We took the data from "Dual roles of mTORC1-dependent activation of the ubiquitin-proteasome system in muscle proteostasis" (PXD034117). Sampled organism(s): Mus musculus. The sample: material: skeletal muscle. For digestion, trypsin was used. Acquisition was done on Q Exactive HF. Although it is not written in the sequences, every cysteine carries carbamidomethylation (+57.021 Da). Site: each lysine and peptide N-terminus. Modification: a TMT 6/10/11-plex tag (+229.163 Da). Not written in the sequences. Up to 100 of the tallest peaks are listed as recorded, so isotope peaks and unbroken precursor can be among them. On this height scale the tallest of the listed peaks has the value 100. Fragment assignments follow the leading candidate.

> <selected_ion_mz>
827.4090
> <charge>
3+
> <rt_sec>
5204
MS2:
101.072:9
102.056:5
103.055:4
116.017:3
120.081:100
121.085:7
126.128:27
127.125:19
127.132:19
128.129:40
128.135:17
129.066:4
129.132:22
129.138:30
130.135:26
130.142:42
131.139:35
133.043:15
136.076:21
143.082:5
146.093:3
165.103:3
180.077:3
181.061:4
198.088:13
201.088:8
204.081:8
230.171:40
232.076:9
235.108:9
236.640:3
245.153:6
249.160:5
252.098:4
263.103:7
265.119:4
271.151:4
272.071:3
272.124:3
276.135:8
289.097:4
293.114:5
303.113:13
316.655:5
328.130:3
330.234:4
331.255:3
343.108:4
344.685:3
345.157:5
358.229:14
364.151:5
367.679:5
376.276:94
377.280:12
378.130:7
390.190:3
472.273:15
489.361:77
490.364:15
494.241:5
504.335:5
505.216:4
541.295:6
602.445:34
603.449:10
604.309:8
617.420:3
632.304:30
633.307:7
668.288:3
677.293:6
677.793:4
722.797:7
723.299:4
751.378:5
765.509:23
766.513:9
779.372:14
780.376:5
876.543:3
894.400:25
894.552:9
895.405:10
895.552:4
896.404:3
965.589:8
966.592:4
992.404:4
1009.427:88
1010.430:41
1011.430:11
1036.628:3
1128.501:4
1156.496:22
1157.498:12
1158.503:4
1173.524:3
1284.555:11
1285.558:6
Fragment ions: 376.276 -> y1 | 489.361 -> y2 | 602.445 -> y3 | 765.509 -> y4 | 894.552 -> y5 | 965.589 -> y6 | 1036.628 -> y7 | 358.229 -> b1 | 472.273 -> b2 | 632.304 -> b3 | 779.372 -> b4 | 894.400 -> b5 | 1009.427 -> b6 | 1156.496 -> b7 | 1284.555 -> b8 | 876.543 -> y5-H2O | 992.404 -> b6-NH3 | 330.234 -> a1 | 604.309 -> a3 | 751.378 -> a4 | 1128.501 -> a7 | 143.082 -> int AA | 201.088 -> int AE | 204.081 -> int CA-CO | 232.076 -> int CA | 235.108 -> int FD-CO | 263.103 -> int FD | 265.119 -> int EY-CO | 272.124 -> int AAE | 276.135 -> int FQ | 289.097 -> int QC | 293.114 -> int EY | 303.113 -> int CAA | 364.151 -> int AEY | 378.130 -> int FDD | 101.072 -> immonium Q | 102.056 -> immonium E | 120.081 -> immonium F | 133.043 -> immonium C(cam) | 136.076 -> immonium Y | 230.171 -> cleaved tag | 126.128 -> reporter | 127.125 -> reporter | 127.132 -> reporter | 128.129 -> reporter | 128.135 -> reporter | 129.132 -> reporter | 129.138 -> reporter | 130.135 -> reporter | 130.142 -> reporter | 131.139 -> reporter | 121.085 -> immonium F 13C | 377.280 -> y1 13C | 490.364 -> y2 13C | 603.449 -> y3 13C | 633.307 -> b3 13C | 766.513 -> y4 13C | 780.376 -> b4 13C | 895.405 -> b5 13C | 895.552 -> y5 13C | 896.404 -> b5 13C2 | 966.592 -> y6 13C | 1010.430 -> b6 13C | 1011.430 -> b6 13C2 | 1157.498 -> b7 13C | 1158.503 -> b7 13C2 | 1285.558 -> b8 13C
Leading candidate: QNCFDDFQCAAEYLIK
Probability: 99%
Elemental formula: C104[13C]8H168N24[15N]2O33S2 | Monoisotopic mass: 2479.1918 Da | Intensity explained: 89% | Bond coverage: 15 of 15 | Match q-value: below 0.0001 | Source protein: Prolyl endopeptidase (Prep, Q9QUR6) | Protein's organism: Mus musculus